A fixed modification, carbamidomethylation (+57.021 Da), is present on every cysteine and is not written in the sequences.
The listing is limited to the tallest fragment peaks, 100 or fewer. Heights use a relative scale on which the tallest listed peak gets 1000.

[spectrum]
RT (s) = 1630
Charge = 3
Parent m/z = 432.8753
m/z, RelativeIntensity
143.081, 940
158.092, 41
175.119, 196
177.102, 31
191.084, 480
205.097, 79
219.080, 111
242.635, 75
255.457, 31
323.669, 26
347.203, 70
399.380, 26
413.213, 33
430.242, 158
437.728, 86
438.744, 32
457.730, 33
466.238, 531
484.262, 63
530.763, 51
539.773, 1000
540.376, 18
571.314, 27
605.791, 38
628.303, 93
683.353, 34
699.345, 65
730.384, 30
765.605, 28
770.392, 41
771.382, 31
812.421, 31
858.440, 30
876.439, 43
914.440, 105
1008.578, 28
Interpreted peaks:
175.12	y1 +R
430.24	y4 +PSA
437.73	y8++
466.24	y9++ +G
539.77	y10++ +F
219.08	b2 +SM
158.09	y1-NH3
413.21	y4-NH3
683.35	y6-NH3
770.39	y7-NH3
914.44	y9-NH3
457.73	y9-NH3++
530.76	y10-H2O++
191.08	a2
177.10	int. FG-CO
205.10	int. FG
Peptide: SMFGSSNRPSAR
How sure: strong, 90%
Mods: none; Formula: C52H85N19O18S; Error: +0.0 ppm; Share of listed intensity explained: 64%; Bond coverage: 5 of 11; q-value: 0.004; Protein: NADP-dependent fused malic enzyme oxidoreductase phosphotransacetylase (maeB, Q1LQ12); Location: 650-661; Organism: Cupriavidus metallidurans; Neutral mass: 1295.604 Da; Termini: one end was not made by the enzyme; Order not shown by the fragments: S1-M2, S5-R8, P9-A11

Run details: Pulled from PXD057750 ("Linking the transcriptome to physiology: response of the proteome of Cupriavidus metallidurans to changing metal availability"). Sample from Cupriavidus metallidurans CH34. Sample details: medium: Tris-buffered mineral salt medium with sodium gluconate. The enzyme used for digestion was trypsin. Spectra were acquired by HCD fragmentation; the instrument was Orbitrap Exploris 480.